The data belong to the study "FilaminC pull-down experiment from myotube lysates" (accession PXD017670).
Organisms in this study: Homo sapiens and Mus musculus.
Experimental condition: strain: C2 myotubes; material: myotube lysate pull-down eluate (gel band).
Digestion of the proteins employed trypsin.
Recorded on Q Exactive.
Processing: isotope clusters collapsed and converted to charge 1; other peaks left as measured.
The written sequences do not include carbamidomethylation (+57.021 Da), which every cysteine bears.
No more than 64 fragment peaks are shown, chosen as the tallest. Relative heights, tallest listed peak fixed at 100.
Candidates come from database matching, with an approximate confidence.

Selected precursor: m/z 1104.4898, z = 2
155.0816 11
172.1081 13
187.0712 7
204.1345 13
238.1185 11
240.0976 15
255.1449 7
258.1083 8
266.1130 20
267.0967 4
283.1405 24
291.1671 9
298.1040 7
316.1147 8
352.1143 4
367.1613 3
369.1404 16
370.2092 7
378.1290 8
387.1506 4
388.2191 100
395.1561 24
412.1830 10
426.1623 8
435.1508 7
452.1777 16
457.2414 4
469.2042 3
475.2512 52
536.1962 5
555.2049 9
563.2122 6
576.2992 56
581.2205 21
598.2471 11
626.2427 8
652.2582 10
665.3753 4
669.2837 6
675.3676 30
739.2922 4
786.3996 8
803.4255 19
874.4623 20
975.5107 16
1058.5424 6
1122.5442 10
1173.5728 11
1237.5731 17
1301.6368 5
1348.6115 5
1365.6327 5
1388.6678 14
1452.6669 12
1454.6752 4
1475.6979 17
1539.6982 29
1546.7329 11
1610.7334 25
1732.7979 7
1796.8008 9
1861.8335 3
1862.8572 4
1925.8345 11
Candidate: [Delta:H(2)C(2)]-QQEGEASSQDM[Oxidation]TAQVTSPSGK (0.55)
Measured neutral mass: 2206.965 Da
Annotation: 204.13 [y2], 291.17 [y3], 388.22 [y4], 475.25 [y5], 576.30 [y6], 675.37 [y7], 803.43 [y8], 874.46 [y9], 975.51 [y10], 1122.54 [y11], 1237.57 [y12], 1365.63 [y13], 1452.67 [y14], 1539.70 [y15], 1610.73 [y16], 1796.80 [y18], 1925.83 [y19], 155.08 [b1], 283.14 [b2], 412.18 [b3], 469.20 [b4], 598.25 [b5], 669.28 [b6], 370.21 [y4-H2O], 457.24 [y5-H2O], 786.40 [y8-NH3], 1058.54 [y11-CH4SO], 1173.57 [y12-CH4SO], 1301.64 [y13-CH4SO], 1348.61 [y13-NH3], 1388.67 [y14-CH4SO], 1475.70 [y15-CH4SO], 1546.73 [y16-CH4SO], 1732.80 [y18-CH4SO], 1861.83 [y19-CH4SO], 266.11 [b2-NH3], 395.16 [b3-NH3], 452.18 [b4-NH3], 581.22 [b5-NH3], 652.26 [b6-NH3], 739.29 [b7-NH3], 255.14 [a2], 187.07 [int(EG)], 240.10 [int(QE-H2O)], 258.11 [int(QE)], 298.10 [int(EGE-H2O)], 316.11 [int(EGE)], 387.15 [int(EGEA)]